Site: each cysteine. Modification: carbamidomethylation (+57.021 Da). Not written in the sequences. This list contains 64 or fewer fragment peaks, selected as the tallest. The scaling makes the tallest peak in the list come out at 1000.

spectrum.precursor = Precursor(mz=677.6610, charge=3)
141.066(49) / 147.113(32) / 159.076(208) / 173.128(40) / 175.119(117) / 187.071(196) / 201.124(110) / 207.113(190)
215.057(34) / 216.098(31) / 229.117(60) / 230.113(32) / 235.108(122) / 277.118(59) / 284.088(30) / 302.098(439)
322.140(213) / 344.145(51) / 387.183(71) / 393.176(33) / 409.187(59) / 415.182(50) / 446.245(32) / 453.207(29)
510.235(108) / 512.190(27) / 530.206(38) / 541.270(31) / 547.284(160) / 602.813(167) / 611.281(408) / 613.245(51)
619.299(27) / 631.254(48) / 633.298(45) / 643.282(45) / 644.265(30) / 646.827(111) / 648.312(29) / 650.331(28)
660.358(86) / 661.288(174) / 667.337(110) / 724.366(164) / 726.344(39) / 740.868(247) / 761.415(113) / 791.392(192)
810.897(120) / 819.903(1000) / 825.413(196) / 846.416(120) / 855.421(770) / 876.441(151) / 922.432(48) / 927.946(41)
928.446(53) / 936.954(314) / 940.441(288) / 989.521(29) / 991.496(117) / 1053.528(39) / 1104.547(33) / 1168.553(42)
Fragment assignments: 175.119 is y1+ +R, 991.496 is y9+, 602.813 is y11++ +GR, 667.337 is y12++ +E, 740.868 is y13++ +F, 791.392 is y14++ +T, 819.903 is y15++ +G, 855.421 is y16++ +A, 936.954 is y17++ +Y, 159.076 is b2+ +SA, 322.140 is b3+ +Y, 393.176 is b4+ +A, 810.897 is y15-H2O++, 846.416 is y16-H2O++, 927.946 is y17-H2O++, 928.446 is y17-NH3++, 141.066 is b2-H2O+, 207.113 is int(AY-CO), 230.113 is int(AGT), 235.108 is int(AY), 277.118 is int(FE)
Best candidate: SAYAGTFEGRPSSFQQAAR
Chance of being right: 99%
PTMs: none | Chemical formula: C88H131N27O29 | Mass error: +0.3 ppm | Intensity explained: 53% | Backbone bonds with an ion: 9 of 18 | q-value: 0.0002 | Taxon: Ectocarpus siliculosus | Observed mass: 2029.961 Da
Apparently also in the isolation window: GEDLDTITTSM[Oxidation]R, 2+, precursor 677.81. Ions: 187.071 is b2+, 302.098 is b3+, 409.187 is y3+, 415.182 is b4+, 510.235 is y4+, 530.206 is b5+, 611.281 is y5+, 631.254 is b6+, 724.366 is y6+, 825.413 is y7+, 940.441 is y8+, 1053.528 is y9+, 1168.553 is y10+

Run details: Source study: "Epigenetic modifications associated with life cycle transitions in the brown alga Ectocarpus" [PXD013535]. The sample is from Ectocarpus siliculosus. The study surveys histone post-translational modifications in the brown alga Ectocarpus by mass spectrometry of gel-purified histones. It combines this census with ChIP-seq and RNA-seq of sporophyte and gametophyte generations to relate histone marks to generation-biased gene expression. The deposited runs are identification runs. The sample: strain: Ec32; material: histones from isolated nuclei; extract: acid-extracted histones, SDS-PAGE gel band, protease digest. The protease used was trypsin. The measurements used Q Exactive HF-X as the mass spectrometer and HCD for fragmentation.